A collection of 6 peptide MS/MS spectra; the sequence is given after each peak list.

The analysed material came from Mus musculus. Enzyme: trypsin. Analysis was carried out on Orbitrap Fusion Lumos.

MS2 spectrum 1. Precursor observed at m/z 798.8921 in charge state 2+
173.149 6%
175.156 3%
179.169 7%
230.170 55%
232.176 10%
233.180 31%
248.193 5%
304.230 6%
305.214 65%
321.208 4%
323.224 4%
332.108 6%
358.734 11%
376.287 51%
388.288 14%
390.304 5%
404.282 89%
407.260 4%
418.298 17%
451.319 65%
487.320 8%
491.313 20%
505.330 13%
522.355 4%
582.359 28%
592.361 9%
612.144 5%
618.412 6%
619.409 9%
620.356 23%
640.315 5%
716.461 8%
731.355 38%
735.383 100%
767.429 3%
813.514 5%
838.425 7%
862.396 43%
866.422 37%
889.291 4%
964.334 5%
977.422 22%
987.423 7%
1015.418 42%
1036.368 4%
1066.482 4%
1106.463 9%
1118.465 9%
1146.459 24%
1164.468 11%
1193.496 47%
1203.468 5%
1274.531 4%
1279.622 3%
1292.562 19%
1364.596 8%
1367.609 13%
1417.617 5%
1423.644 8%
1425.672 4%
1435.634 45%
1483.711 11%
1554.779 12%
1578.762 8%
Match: [+304.2071]-VSEDMC[+45.9877]MK[+304.2071] (prob. 90%)
Peak assignments:
173.149 6% (unknown)
175.156 3% (unknown)
179.169 7% (unknown)
230.170 55% (unknown)
232.176 10% (unknown)
233.180 31% (unknown)
248.193 5% (unknown)
304.230 6% (unknown)
305.214 65% (whole tag)
321.208 4% (unknown)
323.224 4% (unknown)
332.108 6% (int SED)
358.734 11% (unknown)
376.287 51% (a1)
388.288 14% (unknown)
390.304 5% (unknown)
404.282 89% (b1)
407.260 4% (unknown)
418.298 17% (unknown)
451.319 65% (y1)
487.320 8% (unknown)
491.313 20% (b2)
505.330 13% (unknown)
522.355 4% (unknown)
582.359 28% (y2)
592.361 9% (a3)
612.144 5% (unknown)
618.412 6% (unknown)
619.409 9% (unknown)
620.356 23% (b3)
640.315 5% (unknown)
716.461 8% (unknown)
731.355 38% (y3)
735.383 100% (b4)
767.429 3% (unknown)
813.514 5% (unknown)
838.425 7% (a5)
862.396 43% (y4)
866.422 37% (b5)
889.291 4% (unknown)
964.334 5% (unknown)
977.422 22% (y5)
987.423 7% (a6)
1015.418 42% (b6)
1036.368 4% (unknown)
1066.482 4% (unknown)
1106.463 9% (y6)
1118.465 9% (a7)
1146.459 24% (b7)
1164.468 11% (unknown)
1193.496 47% (y7)
1203.468 5% (unknown)
1274.531 4% (unknown)
1279.622 3% (unknown)
1292.562 19% (unknown)
1364.596 8% (unknown)
1367.609 13% (unknown)
1417.617 5% (unknown)
1423.644 8% (unknown)
1425.672 4% (unknown)
1435.634 45% (unknown)
1483.711 11% (unknown)
1554.779 12% (unknown)
1578.762 8% (unknown)

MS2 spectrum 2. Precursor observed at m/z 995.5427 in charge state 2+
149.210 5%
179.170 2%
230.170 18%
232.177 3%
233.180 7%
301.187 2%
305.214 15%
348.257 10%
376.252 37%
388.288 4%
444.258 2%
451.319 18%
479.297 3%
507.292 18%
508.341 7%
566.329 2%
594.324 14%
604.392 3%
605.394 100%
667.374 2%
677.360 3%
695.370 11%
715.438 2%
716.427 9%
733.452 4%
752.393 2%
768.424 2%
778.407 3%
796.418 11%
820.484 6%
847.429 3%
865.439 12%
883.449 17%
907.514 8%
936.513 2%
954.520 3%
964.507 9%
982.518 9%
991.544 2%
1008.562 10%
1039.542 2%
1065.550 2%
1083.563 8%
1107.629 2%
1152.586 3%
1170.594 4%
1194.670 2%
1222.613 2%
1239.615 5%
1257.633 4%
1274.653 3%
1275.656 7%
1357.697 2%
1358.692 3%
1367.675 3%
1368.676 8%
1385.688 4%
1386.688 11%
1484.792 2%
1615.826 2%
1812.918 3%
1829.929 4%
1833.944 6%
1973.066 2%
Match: [TMTpro]-AMSTTSVTSSQPGK[TMTpro] (prob. 99%)
Calculated monoisotopic mass: 1989.0698 Da
Peak assignments:
149.210 5% (unknown)
179.170 2% (unknown)
230.170 18% (unknown)
232.177 3% (unknown)
233.180 7% (unknown)
301.187 2% (unknown)
305.214 15% (whole tag)
348.257 10% (a1)
376.252 37% (b1)
388.288 4% (unknown)
444.258 2% (unknown)
451.319 18% (y1)
479.297 3% (a2)
507.292 18% (b2)
508.341 7% (y2)
566.329 2% (a3)
594.324 14% (b3)
604.392 3% (unknown)
605.394 100% (y3)
667.374 2% (a4)
677.360 3% (b4-18)
695.370 11% (b4)
715.438 2% (y4-18)
716.427 9% (y4-17)
733.452 4% (y4)
752.393 2% (unknown)
768.424 2% (a5)
778.407 3% (b5-18)
796.418 11% (b5)
820.484 6% (y5)
847.429 3% (unknown)
865.439 12% (b6-18)
883.449 17% (b6)
907.514 8% (y6)
936.513 2% (unknown)
954.520 3% (a7)
964.507 9% (b7-18)
982.518 9% (b7)
991.544 2% (y7-17)
1008.562 10% (y7)
1039.542 2% (unknown)
1065.550 2% (b8-18)
1083.563 8% (b8)
1107.629 2% (y8)
1152.586 3% (b9-18)
1170.594 4% (b9)
1194.670 2% (y9)
1222.613 2% (unknown)
1239.615 5% (b10-18)
1257.633 4% (b10)
1274.653 3% (unknown)
1275.656 7% (unknown)
1357.697 2% (a11)
1358.692 3% (unknown)
1367.675 3% (b11-18)
1368.676 8% (unknown)
1385.688 4% (b11)
1386.688 11% (unknown)
1484.792 2% (unknown)
1615.826 2% (unknown)
1812.918 3% (unknown)
1829.929 4% (unknown)
1833.944 6% (unknown)
1973.066 2% (unknown)

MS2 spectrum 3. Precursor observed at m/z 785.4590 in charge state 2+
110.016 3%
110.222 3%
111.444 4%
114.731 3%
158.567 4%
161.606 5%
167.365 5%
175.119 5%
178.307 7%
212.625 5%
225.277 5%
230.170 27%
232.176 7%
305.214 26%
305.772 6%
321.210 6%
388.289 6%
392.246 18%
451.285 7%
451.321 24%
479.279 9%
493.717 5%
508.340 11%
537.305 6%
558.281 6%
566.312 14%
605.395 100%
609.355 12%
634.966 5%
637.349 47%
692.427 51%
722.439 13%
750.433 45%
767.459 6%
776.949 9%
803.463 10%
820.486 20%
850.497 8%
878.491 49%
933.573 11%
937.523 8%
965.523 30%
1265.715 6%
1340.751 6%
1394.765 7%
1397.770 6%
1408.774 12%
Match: [TMTpro]-SSSALQSPGK[TMTpro] (prob. 99%)
Calculated monoisotopic mass: 1568.9019 Da
Peak assignments:
110.016 3% (unknown)
110.222 3% (unknown)
111.444 4% (unknown)
114.731 3% (unknown)
158.567 4% (unknown)
161.606 5% (unknown)
167.365 5% (unknown)
175.119 5% (unknown)
178.307 7% (unknown)
212.625 5% (unknown)
225.277 5% (unknown)
230.170 27% (unknown)
232.176 7% (unknown)
305.214 26% (whole tag)
305.772 6% (unknown)
321.210 6% (unknown)
388.289 6% (unknown)
392.246 18% (b1)
451.285 7% (a2)
451.321 24% (y1)
479.279 9% (b2)
493.717 5% (unknown)
508.340 11% (y2)
537.305 6% (unknown)
558.281 6% (unknown)
566.312 14% (b3)
605.395 100% (y3)
609.355 12% (a4)
634.966 5% (unknown)
637.349 47% (b4)
692.427 51% (y4)
722.439 13% (a5)
750.433 45% (b5)
767.459 6% (unknown)
776.949 9% (parent-17^2)
803.463 10% (y5-17)
820.486 20% (y5)
850.497 8% (a6)
878.491 49% (b6)
933.573 11% (y6)
937.523 8% (a7)
965.523 30% (b7)
1265.715 6% (unknown)
1340.751 6% (unknown)
1394.765 7% (unknown)
1397.770 6% (unknown)
1408.774 12% (unknown)

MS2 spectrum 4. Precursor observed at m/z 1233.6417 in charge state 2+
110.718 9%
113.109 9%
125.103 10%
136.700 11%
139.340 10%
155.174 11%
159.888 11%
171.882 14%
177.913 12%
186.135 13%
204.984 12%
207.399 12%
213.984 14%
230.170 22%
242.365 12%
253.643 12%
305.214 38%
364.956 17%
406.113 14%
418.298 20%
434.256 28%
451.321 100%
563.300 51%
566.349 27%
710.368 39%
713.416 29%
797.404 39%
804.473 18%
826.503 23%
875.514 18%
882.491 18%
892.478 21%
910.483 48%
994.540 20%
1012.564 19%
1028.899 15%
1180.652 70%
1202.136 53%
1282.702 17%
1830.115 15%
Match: [TMTpro]-EEFSIM[Oxidation]QTPAGELFDK[TMTpro] (prob. 99%)
Calculated monoisotopic mass: 2465.2645 Da
Peak assignments:
110.718 9% (unknown)
113.109 9% (unknown)
125.103 10% (unknown)
136.700 11% (unknown)
139.340 10% (unknown)
155.174 11% (unknown)
159.888 11% (unknown)
171.882 14% (unknown)
177.913 12% (unknown)
186.135 13% (unknown)
204.984 12% (unknown)
207.399 12% (unknown)
213.984 14% (unknown)
230.170 22% (unknown)
242.365 12% (unknown)
253.643 12% (unknown)
305.214 38% (whole tag)
364.956 17% (unknown)
406.113 14% (unknown)
418.298 20% (unknown)
434.256 28% (b1)
451.321 100% (y1)
563.300 51% (b2)
566.349 27% (y2)
710.368 39% (b3)
713.416 29% (y3)
797.404 39% (b4)
804.473 18% (unknown)
826.503 23% (y4)
875.514 18% (unknown)
882.491 18% (a5)
892.478 21% (b5-18)
910.483 48% (b5)
994.540 20% (unknown)
1012.564 19% (y6)
1028.899 15% (unknown)
1180.652 70% (y8)
1202.136 53% (unknown)
1282.702 17% (unknown)
1830.115 15% (unknown)

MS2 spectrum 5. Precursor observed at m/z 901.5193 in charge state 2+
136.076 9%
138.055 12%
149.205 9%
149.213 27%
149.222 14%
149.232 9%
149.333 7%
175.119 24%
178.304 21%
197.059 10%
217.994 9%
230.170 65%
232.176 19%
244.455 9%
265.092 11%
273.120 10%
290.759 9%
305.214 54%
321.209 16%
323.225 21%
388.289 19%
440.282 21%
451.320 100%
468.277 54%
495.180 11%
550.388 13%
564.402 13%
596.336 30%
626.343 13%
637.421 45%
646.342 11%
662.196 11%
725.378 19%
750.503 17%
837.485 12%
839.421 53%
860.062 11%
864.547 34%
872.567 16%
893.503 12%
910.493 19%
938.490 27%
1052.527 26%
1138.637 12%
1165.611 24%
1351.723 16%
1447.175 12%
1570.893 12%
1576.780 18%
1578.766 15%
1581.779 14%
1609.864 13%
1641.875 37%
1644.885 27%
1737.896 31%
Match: [TMTpro]-YQENVNLSVK[TMTpro] (prob. 99%)
Calculated monoisotopic mass: 1801.0231 Da
Peak assignments:
136.076 9% (Y immonium)
138.055 12% (unknown)
149.205 9% (unknown)
149.213 27% (unknown)
149.222 14% (unknown)
149.232 9% (unknown)
149.333 7% (unknown)
175.119 24% (unknown)
178.304 21% (unknown)
197.059 10% (unknown)
217.994 9% (unknown)
230.170 65% (unknown)
232.176 19% (unknown)
244.455 9% (unknown)
265.092 11% (unknown)
273.120 10% (unknown)
290.759 9% (unknown)
305.214 54% (whole tag)
321.209 16% (unknown)
323.225 21% (unknown)
388.289 19% (unknown)
440.282 21% (a1)
451.320 100% (y1)
468.277 54% (b1)
495.180 11% (unknown)
550.388 13% (y2)
564.402 13% (unknown)
596.336 30% (b2)
626.343 13% (unknown)
637.421 45% (y3)
646.342 11% (unknown)
662.196 11% (unknown)
725.378 19% (b3)
750.503 17% (y4)
837.485 12% (unknown)
839.421 53% (b4)
860.062 11% (unknown)
864.547 34% (y5)
872.567 16% (unknown)
893.503 12% (unknown)
910.493 19% (a5)
938.490 27% (b5)
1052.527 26% (b6)
1138.637 12% (unknown)
1165.611 24% (b7)
1351.723 16% (b9)
1447.175 12% (unknown)
1570.893 12% (unknown)
1576.780 18% (unknown)
1578.766 15% (unknown)
1581.779 14% (unknown)
1609.864 13% (unknown)
1641.875 37% (unknown)
1644.885 27% (unknown)
1737.896 31% (unknown)

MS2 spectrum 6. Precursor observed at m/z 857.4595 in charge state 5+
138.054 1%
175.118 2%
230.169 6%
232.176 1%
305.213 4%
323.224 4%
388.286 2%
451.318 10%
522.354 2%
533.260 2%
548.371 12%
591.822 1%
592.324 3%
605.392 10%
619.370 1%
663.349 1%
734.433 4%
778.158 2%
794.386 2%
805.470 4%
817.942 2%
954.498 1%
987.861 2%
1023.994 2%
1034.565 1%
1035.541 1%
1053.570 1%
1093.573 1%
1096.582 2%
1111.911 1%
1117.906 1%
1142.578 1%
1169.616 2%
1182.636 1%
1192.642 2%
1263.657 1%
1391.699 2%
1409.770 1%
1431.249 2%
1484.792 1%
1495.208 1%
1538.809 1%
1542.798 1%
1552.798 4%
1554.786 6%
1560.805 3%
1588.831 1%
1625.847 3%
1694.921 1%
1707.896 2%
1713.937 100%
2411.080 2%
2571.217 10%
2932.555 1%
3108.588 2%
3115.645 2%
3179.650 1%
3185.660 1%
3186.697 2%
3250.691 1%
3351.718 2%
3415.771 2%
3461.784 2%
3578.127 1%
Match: [TMTpro]-TADSDRDVFNEK[TMTpro]PSK[TMTpro]EEVM[Oxidation]AATQAEGPK[TMTpro] (prob. 90%)
Calculated monoisotopic mass: 4282.2534 Da
Peak assignments:
138.054 1% (unknown)
175.118 2% (unknown)
230.169 6% (unknown)
232.176 1% (unknown)
305.213 4% (whole tag)
323.224 4% (unknown)
388.286 2% (unknown)
451.318 10% (y1)
522.354 2% (unknown)
533.260 2% (b7^2)
548.371 12% (y2)
591.822 1% (unknown)
592.324 3% (b3)
605.392 10% (y3)
619.370 1% (unknown)
663.349 1% (unknown)
734.433 4% (y4)
778.158 2% (unknown)
794.386 2% (b5)
805.470 4% (y5)
817.942 2% (unknown)
954.498 1% (b17^3)
987.861 2% (unknown)
1023.994 2% (unknown)
1034.565 1% (y7)
1035.541 1% (unknown)
1053.570 1% (unknown)
1093.573 1% (unknown)
1096.582 2% (unknown)
1111.911 1% (unknown)
1117.906 1% (unknown)
1142.578 1% (unknown)
1169.616 2% (unknown)
1182.636 1% (unknown)
1192.642 2% (unknown)
1263.657 1% (unknown)
1391.699 2% (unknown)
1409.770 1% (unknown)
1431.249 2% (b17^2)
1484.792 1% (unknown)
1495.208 1% (unknown)
1538.809 1% (unknown)
1542.798 1% (unknown)
1552.798 4% (unknown)
1554.786 6% (unknown)
1560.805 3% (unknown)
1588.831 1% (unknown)
1625.847 3% (unknown)
1694.921 1% (unknown)
1707.896 2% (unknown)
1713.937 100% (unknown)
2411.080 2% (unknown)
2571.217 10% (unknown)
2932.555 1% (unknown)
3108.588 2% (unknown)
3115.645 2% (unknown)
3179.650 1% (unknown)
3185.660 1% (b21-64)
3186.697 2% (unknown)
3250.691 1% (unknown)
3351.718 2% (unknown)
3415.771 2% (unknown)
3461.784 2% (b23-17)
3578.127 1% (unknown)